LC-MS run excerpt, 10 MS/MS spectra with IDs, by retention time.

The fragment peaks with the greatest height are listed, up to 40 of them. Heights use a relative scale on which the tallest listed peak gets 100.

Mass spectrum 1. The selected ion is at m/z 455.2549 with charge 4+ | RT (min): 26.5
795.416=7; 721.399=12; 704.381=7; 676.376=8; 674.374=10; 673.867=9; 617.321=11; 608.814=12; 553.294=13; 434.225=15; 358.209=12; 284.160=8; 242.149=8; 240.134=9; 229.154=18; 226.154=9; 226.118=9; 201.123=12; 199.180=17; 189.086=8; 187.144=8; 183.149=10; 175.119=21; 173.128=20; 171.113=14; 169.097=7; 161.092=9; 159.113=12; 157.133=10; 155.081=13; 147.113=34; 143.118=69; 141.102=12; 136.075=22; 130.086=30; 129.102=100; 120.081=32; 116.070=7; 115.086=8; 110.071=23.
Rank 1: GITSLIQHQRIHTGEK
Confidence in the match: 90%
Other contenders: none in contention
Monoisotopic mass: 1816.9908 Da; Backbone bonds with an ion: 6 of 15
Peak assignments:
795.416=7 [?]; 721.399=12 [y12-H2O(2+)]; 704.381=7 [?]; 676.376=8 [?]; 674.374=10 [y11(2+) M+1]; 673.867=9 [y11(2+)]; 617.321=11 [y10(2+)]; 608.814=12 [y10-NH3(2+)]; 553.294=13 [y9(2+)]; 434.225=15 [y4]; 358.209=12 [?]; 284.160=8 [?]; 242.149=8 [?]; 240.134=9 [?]; 229.154=18 [?]; 226.154=9 [?]; 226.118=9 [?]; 201.123=12 [?]; 199.180=17 [?]; 189.086=8 [?]; 187.144=8 [?]; 183.149=10 [?]; 175.119=21 [?]; 173.128=20 [?]; 171.113=14 [b2]; 169.097=7 [?]; 161.092=9 [?]; 159.113=12 [?]; 157.133=10 [?]; 155.081=13 [?]; 147.113=34 [y1]; 143.118=69 [a2]; 141.102=12 [?]; 136.075=22 [?]; 130.086=30 [y1-NH3]; 129.102=100 [y1-H2O]; 120.081=32 [?]; 116.070=7 [?]; 115.086=8 [?]; 110.071=23 [imm H].

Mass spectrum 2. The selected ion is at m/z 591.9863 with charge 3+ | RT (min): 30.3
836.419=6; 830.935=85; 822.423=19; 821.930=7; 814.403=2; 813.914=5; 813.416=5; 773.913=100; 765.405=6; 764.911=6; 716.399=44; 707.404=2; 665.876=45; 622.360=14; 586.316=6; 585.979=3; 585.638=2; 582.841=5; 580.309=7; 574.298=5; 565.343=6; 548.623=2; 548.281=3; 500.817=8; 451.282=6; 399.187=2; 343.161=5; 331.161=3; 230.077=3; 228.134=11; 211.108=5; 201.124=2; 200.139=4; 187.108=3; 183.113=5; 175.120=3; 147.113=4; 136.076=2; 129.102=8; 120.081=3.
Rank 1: INDTSNEVTGRVLISR
Confidence in the match: 99%
Other contenders: none in contention
Monoisotopic mass: 1772.9381 Da; Backbone bonds with an ion: 9 of 15
Peak assignments:
836.419=6 [?]; 830.935=85 [y15(2+)]; 822.423=19 [y15-NH3(2+)]; 821.930=7 [y15-H2O(2+)]; 814.403=2 [?]; 813.914=5 [?]; 813.416=5 [?]; 773.913=100 [y14(2+)]; 765.405=6 [y14-NH3(2+)]; 764.911=6 [y14-H2O(2+)]; 716.399=44 [y13(2+)]; 707.404=2 [?]; 665.876=45 [y12(2+)]; 622.360=14 [y11(2+)]; 586.316=6 [parent-NH3(3+)]; 585.979=3 [parent-H2O(3+)]; 585.638=2 [?]; 582.841=5 [?]; 580.309=7 [?]; 574.298=5 [?]; 565.343=6 [y10(2+)]; 548.623=2 [?]; 548.281=3 [?]; 500.817=8 [y9(2+)]; 451.282=6 [y8(2+)]; 399.187=2 [?]; 343.161=5 [b3]; 331.161=3 [?]; 230.077=3 [int. ND]; 228.134=11 [b2]; 211.108=5 [b2-NH3]; 201.124=2 [int. VT]; 200.139=4 [a2]; 187.108=3 [?]; 183.113=5 [int. VT-H2O]; 175.120=3 [y1]; 147.113=4 [?]; 136.076=2 [?]; 129.102=8 [?]; 120.081=3 [?].

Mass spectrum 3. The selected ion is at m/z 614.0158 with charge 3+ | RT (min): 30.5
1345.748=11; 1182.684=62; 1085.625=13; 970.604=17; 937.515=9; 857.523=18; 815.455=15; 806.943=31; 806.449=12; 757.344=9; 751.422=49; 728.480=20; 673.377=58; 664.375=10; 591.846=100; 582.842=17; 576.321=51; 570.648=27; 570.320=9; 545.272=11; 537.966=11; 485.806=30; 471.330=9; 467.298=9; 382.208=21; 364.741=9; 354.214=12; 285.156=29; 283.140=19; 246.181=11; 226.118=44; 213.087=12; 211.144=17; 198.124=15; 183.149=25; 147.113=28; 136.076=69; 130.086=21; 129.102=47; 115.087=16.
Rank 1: LPQGVYPDLETRPKVK
Confidence in the match: 99%
Other contenders: none in contention
Monoisotopic mass: 1839.0254 Da; Backbone bonds with an ion: 12 of 15
Peak assignments:
1345.748=11 [y11]; 1182.684=62 [y10]; 1085.625=13 [y9]; 970.604=17 [y8]; 937.515=9 [?]; 857.523=18 [y7]; 815.455=15 [y14(2+)]; 806.943=31 [y14-NH3(2+)]; 806.449=12 [y14-H2O(2+)]; 757.344=9 [?]; 751.422=49 [y13(2+)]; 728.480=20 [y6]; 673.377=58 [y11(2+)]; 664.375=10 [y11-H2O(2+)]; 591.846=100 [y10(2+)]; 582.842=17 [y10-H2O(2+)]; 576.321=51 [y15(3+)]; 570.648=27 [?]; 570.320=9 [?]; 545.272=11 [int. PQGVY]; 537.966=11 [?]; 485.806=30 [y8(2+)]; 471.330=9 [y4]; 467.298=9 [?]; 382.208=21 [int. PQGV]; 364.741=9 [y6(2+)]; 354.214=12 [?]; 285.156=29 [int. QGV]; 283.140=19 [int. PQG]; 246.181=11 [y2]; 226.118=44 [int. PQ]; 213.087=12 [int. PD]; 211.144=17 [b2]; 198.124=15 [int. PQ-CO]; 183.149=25 [a2]; 147.113=28 [y1]; 136.076=69 [imm Y]; 130.086=21 [y1-NH3]; 129.102=47 [y1-H2O]; 115.087=16 [?].

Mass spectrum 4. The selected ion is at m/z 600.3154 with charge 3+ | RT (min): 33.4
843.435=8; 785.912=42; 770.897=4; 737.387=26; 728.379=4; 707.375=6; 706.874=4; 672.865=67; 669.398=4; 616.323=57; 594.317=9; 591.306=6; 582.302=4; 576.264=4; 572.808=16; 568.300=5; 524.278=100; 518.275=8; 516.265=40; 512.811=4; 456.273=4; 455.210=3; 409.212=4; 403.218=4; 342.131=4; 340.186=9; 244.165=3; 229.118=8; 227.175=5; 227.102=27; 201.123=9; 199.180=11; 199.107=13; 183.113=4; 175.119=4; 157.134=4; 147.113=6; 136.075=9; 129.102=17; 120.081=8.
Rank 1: LDPELSLPETQSRASR
Confidence in the match: 99%
Other contenders: none in contention
Monoisotopic mass: 1797.9221 Da; Backbone bonds with an ion: 9 of 15
Peak assignments:
843.435=8 [y15(2+)]; 785.912=42 [y14(2+)]; 770.897=4 [?]; 737.387=26 [y13(2+)]; 728.379=4 [y13-H2O(2+)]; 707.375=6 [?]; 706.874=4 [?]; 672.865=67 [y12(2+)]; 669.398=4 [?]; 616.323=57 [y11(2+)]; 594.317=9 [parent-H2O(3+)]; 591.306=6 [?]; 582.302=4 [?]; 576.264=4 [?]; 572.808=16 [y10(2+)]; 568.300=5 [b5]; 524.278=100 [y14(3+)]; 518.275=8 [?]; 516.265=40 [y9(2+)]; 512.811=4 [?]; 456.273=4 [?]; 455.210=3 [b4]; 409.212=4 [?]; 403.218=4 [y7(2+)]; 342.131=4 [int. DPE]; 340.186=9 [int. PEL]; 244.165=3 [?]; 229.118=8 [b2]; 227.175=5 [?]; 227.102=27 [int. PE]; 201.123=9 [a2]; 199.180=11 [?]; 199.107=13 [int. PE-CO]; 183.113=4 [?]; 175.119=4 [y1]; 157.134=4 [?]; 147.113=6 [?]; 136.075=9 [?]; 129.102=17 [?]; 120.081=8 [?].

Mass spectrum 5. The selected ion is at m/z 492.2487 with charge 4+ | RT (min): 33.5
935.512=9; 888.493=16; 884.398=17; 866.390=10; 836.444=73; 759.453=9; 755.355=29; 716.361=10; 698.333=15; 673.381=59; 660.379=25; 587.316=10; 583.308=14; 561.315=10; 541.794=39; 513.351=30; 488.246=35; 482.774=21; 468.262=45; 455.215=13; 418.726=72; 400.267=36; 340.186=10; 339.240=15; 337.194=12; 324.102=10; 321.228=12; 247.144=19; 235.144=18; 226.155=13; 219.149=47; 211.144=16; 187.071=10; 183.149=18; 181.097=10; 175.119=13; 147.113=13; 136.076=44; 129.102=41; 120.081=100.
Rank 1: KPLEDDGEFVYC(cam)LPRK
Confidence in the match: 99%
Other contenders: none in contention
Monoisotopic mass: 1964.9666 Da; Backbone bonds with an ion: 12 of 15
Peak assignments:
935.512=9 [y7]; 888.493=16 [?]; 884.398=17 [b8]; 866.390=10 [b8-H2O]; 836.444=73 [y6]; 759.453=9 [?]; 755.355=29 [b7]; 716.361=10 [?]; 698.333=15 [b6]; 673.381=59 [y5]; 660.379=25 [?]; 587.316=10 [?]; 583.308=14 [b5]; 561.315=10 [?]; 541.794=39 [y8(2+)]; 513.351=30 [y4]; 488.246=35 [?]; 482.774=21 [?]; 468.262=45 [y7(2+)]; 455.215=13 [int. PLED]; 418.726=72 [y6(2+)]; 400.267=36 [y3]; 340.186=10 [int. PLE]; 339.240=15 [b3]; 337.194=12 [y5(2+)]; 324.102=10 [int. YC(cam)]; 321.228=12 [b3-H2O]; 247.144=19 [int. FV]; 235.144=18 [?]; 226.155=13 [b2]; 219.149=47 [int. FV-CO]; 211.144=16 [int. PL]; 187.071=10 [int. GE]; 183.149=18 [int. PL-CO]; 181.097=10 [?]; 175.119=13 [?]; 147.113=13 [y1]; 136.076=44 [imm Y]; 129.102=41 [y1-H2O]; 120.081=100 [imm F].

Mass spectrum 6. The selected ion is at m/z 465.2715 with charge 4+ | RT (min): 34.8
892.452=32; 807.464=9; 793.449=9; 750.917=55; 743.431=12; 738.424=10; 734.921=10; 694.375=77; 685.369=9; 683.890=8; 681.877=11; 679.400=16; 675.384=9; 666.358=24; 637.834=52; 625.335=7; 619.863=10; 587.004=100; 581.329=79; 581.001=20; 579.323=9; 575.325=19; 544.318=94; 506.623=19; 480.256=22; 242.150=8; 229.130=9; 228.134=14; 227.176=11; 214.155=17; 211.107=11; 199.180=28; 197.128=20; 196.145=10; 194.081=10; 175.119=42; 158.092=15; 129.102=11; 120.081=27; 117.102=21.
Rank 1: VQLLLSRRPESVSFAR
Confidence in the match: 99%
Other contenders: none in contention
Monoisotopic mass: 1857.0585 Da; Backbone bonds with an ion: 8 of 15
Peak assignments:
892.452=32 [y8]; 807.464=9 [y14-NH3(2+)]; 793.449=9 [?]; 750.917=55 [y13-NH3(2+)]; 743.431=12 [?]; 738.424=10 [?]; 734.921=10 [?]; 694.375=77 [y12-NH3(2+)]; 685.369=9 [?]; 683.890=8 [?]; 681.877=11 [?]; 679.400=16 [?]; 675.384=9 [?]; 666.358=24 [y6]; 637.834=52 [y11-NH3(2+)]; 625.335=7 [?]; 619.863=10 [?]; 587.004=100 [y15(3+)]; 581.329=79 [?]; 581.001=20 [?]; 579.323=9 [y5]; 575.325=19 [?]; 544.318=94 [y14(3+)]; 506.623=19 [y13(3+)]; 480.256=22 [y4]; 242.150=8 [int. QL]; 229.130=9 [y2-NH3]; 228.134=14 [b2]; 227.176=11 [int. LL]; 214.155=17 [int. QL-CO]; 211.107=11 [b2-NH3]; 199.180=28 [int. LL-CO]; 197.128=20 [?]; 196.145=10 [?]; 194.081=10 [?]; 175.119=42 [y1]; 158.092=15 [y1-NH3]; 129.102=11 [?]; 120.081=27 [imm F]; 117.102=21 [?].

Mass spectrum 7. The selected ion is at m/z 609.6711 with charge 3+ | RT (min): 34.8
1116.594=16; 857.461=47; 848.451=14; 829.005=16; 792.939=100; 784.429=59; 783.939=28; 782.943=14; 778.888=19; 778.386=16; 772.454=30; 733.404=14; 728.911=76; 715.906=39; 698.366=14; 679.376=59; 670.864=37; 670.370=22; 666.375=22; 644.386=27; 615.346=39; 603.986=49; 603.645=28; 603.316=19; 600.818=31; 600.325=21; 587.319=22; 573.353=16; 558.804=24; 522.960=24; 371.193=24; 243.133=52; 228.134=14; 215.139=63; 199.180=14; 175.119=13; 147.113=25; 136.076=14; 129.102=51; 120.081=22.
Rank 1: LEQVQLTEELAAQRAK
Confidence in the match: 99%
Other contenders: none in contention
Monoisotopic mass: 1825.9898 Da; Backbone bonds with an ion: 9 of 15
Peak assignments:
1116.594=16 [y10]; 857.461=47 [y15(2+)]; 848.451=14 [y15-H2O(2+)]; 829.005=16 [?]; 792.939=100 [y14(2+)]; 784.429=59 [y14-NH3(2+)]; 783.939=28 [y14-H2O(2+)]; 782.943=14 [?]; 778.888=19 [?]; 778.386=16 [?]; 772.454=30 [?]; 733.404=14 [?]; 728.911=76 [y13(2+)]; 715.906=39 [?]; 698.366=14 [?]; 679.376=59 [y12(2+)]; 670.864=37 [y12-NH3(2+)]; 670.370=22 [y12-H2O(2+)]; 666.375=22 [?]; 644.386=27 [y6]; 615.346=39 [y11(2+)]; 603.986=49 [?]; 603.645=28 [?]; 603.316=19 [?]; 600.818=31 [?]; 600.325=21 [?]; 587.319=22 [?]; 573.353=16 [y5]; 558.804=24 [y10(2+)]; 522.960=24 [?]; 371.193=24 [b3]; 243.133=52 [b2]; 228.134=14 [int. QV]; 215.139=63 [a2]; 199.180=14 [?]; 175.119=13 [?]; 147.113=25 [y1]; 136.076=14 [?]; 129.102=51 [y1-H2O]; 120.081=22 [?].

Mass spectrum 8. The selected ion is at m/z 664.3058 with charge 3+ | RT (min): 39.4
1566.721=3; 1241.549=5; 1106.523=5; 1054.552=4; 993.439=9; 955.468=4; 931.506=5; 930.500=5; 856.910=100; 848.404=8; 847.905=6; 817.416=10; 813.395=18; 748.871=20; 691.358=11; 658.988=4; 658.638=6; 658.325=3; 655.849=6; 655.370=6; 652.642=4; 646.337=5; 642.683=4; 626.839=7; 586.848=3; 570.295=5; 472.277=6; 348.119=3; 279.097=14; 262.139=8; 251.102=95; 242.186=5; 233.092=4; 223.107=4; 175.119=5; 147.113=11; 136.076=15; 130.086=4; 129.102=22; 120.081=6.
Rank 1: DYSEDEIYRFNSPLDK
Confidence in the match: 99%
Other contenders: none in contention
Monoisotopic mass: 1989.8956 Da; Backbone bonds with an ion: 9 of 15
Peak assignments:
1566.721=3 [?]; 1241.549=5 [?]; 1106.523=5 [?]; 1054.552=4 [?]; 993.439=9 [?]; 955.468=4 [?]; 931.506=5 [?]; 930.500=5 [?]; 856.910=100 [y14(2+)]; 848.404=8 [y14-NH3(2+)]; 847.905=6 [y14-H2O(2+)]; 817.416=10 [?]; 813.395=18 [y13(2+)]; 748.871=20 [y12(2+)]; 691.358=11 [y11(2+)]; 658.988=4 [?]; 658.638=6 [?]; 658.325=3 [?]; 655.849=6 [?]; 655.370=6 [?]; 652.642=4 [?]; 646.337=5 [?]; 642.683=4 [?]; 626.839=7 [y10(2+)]; 586.848=3 [?]; 570.295=5 [y9(2+)]; 472.277=6 [y4]; 348.119=3 [b3-H2O]; 279.097=14 [b2]; 262.139=8 [y2]; 251.102=95 [a2]; 242.186=5 [?]; 233.092=4 [?]; 223.107=4 [?]; 175.119=5 [?]; 147.113=11 [y1]; 136.076=15 [imm Y]; 130.086=4 [y1-NH3]; 129.102=22 [y1-H2O]; 120.081=6 [imm F].

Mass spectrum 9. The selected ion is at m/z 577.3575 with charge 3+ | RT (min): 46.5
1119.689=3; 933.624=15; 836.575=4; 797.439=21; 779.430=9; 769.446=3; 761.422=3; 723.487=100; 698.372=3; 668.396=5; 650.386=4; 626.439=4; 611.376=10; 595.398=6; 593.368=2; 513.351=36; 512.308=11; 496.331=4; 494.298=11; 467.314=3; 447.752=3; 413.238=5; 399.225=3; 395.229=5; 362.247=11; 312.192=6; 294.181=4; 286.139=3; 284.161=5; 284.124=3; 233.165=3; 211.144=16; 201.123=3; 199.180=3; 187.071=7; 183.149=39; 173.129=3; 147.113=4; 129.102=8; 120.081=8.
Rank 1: PITTVVGEPLPIPRIK
Confidence in the match: 99%
Other contenders: none in contention
Monoisotopic mass: 1729.0502 Da; Backbone bonds with an ion: 12 of 15
Peak assignments:
1119.689=3 [y10]; 933.624=15 [y8]; 836.575=4 [y7]; 797.439=21 [b8]; 779.430=9 [b8-H2O]; 769.446=3 [a8]; 761.422=3 [?]; 723.487=100 [y6]; 698.372=3 [?]; 668.396=5 [b7]; 650.386=4 [b7-H2O]; 626.439=4 [y5]; 611.376=10 [b6]; 595.398=6 [?]; 593.368=2 [b6-H2O]; 513.351=36 [y4]; 512.308=11 [b5]; 496.331=4 [?]; 494.298=11 [b5-H2O]; 467.314=3 [y8(2+)]; 447.752=3 [?]; 413.238=5 [b4]; 399.225=3 [?]; 395.229=5 [b4-H2O]; 362.247=11 [y6(2+)]; 312.192=6 [b3]; 294.181=4 [b3-H2O]; 286.139=3 [int. VGE]; 284.161=5 [?]; 284.124=3 [int. GEP]; 233.165=3 [?]; 211.144=16 [b2]; 201.123=3 [int. TV]; 199.180=3 [?]; 187.071=7 [int. GE]; 183.149=39 [a2]; 173.129=3 [int. TV-CO]; 147.113=4 [y1]; 129.102=8 [y1-H2O]; 120.081=8 [?].

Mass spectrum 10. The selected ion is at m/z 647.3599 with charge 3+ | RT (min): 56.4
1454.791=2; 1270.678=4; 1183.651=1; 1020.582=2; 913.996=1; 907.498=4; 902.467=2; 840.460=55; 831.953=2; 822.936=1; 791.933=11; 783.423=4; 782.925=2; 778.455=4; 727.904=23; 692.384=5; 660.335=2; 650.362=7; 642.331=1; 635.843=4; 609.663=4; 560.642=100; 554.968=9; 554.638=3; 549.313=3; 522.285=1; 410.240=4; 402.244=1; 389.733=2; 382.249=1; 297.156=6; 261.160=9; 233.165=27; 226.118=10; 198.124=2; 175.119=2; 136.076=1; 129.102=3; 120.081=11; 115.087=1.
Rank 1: LFPQAISYLEKTFQVR
Confidence in the match: 99%
Other contenders: none in contention
Monoisotopic mass: 1939.0567 Da; Backbone bonds with an ion: 14 of 15
Peak assignments:
1454.791=2 [y12]; 1270.678=4 [y10]; 1183.651=1 [y9]; 1020.582=2 [y8]; 913.996=1 [y15(2+)]; 907.498=4 [y7]; 902.467=2 [?]; 840.460=55 [y14(2+)]; 831.953=2 [y14-NH3(2+)]; 822.936=1 [?]; 791.933=11 [y13(2+)]; 783.423=4 [y13-NH3(2+)]; 782.925=2 [y13-H2O(2+)]; 778.455=4 [y6]; 727.904=23 [y12(2+)]; 692.384=5 [y11(2+)]; 660.335=2 [int. PQAISY]; 650.362=7 [y5]; 642.331=1 [?]; 635.843=4 [y10(2+)]; 609.663=4 [y15(3+)]; 560.642=100 [y14(3+)]; 554.968=9 [?]; 554.638=3 [?]; 549.313=3 [y4]; 522.285=1 [?]; 410.240=4 [int. PQAI]; 402.244=1 [y3]; 389.733=2 [y6(2+)]; 382.249=1 [?]; 297.156=6 [int. PQA]; 261.160=9 [b2]; 233.165=27 [a2]; 226.118=10 [int. PQ]; 198.124=2 [int. PQ-CO]; 175.119=2 [y1]; 136.076=1 [imm Y]; 129.102=3 [?]; 120.081=11 [imm F]; 115.087=1 [?].

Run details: Sample details: run type: standard. Peptides were fragmented with HCD. Source: synthetic peptides.